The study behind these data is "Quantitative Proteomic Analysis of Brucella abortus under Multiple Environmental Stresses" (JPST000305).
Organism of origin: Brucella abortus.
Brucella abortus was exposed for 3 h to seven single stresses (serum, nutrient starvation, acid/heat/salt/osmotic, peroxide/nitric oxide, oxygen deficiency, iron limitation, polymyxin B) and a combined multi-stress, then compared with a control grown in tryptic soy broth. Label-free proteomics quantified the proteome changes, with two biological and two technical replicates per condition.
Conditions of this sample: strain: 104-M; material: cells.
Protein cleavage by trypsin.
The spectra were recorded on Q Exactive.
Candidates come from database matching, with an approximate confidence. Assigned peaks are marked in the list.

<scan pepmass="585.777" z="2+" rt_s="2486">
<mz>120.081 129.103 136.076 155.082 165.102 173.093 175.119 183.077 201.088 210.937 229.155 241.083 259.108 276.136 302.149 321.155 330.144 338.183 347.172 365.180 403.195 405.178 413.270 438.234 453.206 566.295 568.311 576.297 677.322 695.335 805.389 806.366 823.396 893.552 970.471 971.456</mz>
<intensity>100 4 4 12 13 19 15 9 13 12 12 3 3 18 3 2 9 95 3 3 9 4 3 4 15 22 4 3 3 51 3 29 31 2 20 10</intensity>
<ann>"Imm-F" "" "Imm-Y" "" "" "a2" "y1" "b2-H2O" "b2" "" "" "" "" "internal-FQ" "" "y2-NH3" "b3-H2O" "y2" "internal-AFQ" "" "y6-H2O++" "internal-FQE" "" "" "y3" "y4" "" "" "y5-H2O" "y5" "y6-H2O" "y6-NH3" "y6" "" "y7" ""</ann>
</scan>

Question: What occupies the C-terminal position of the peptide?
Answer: R (arginine).

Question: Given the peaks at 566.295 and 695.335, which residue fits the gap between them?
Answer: The difference is 129.040, which corresponds to glutamate (E), residue mass 129.043.

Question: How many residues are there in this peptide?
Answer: A total of 9 residues.

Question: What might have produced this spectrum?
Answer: EAFQEIDYR
Chance of being right: 0.99

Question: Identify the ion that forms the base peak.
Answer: The signal at m/z 120.081 is annotated Imm-F: the immonium ion of phenylalanine.

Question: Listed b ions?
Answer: b2.

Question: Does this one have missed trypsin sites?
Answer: It has none.

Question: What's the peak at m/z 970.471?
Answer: m/z 970.471 is identified as y7, representing the last 7 residues (FQEIDYR), charge 1+.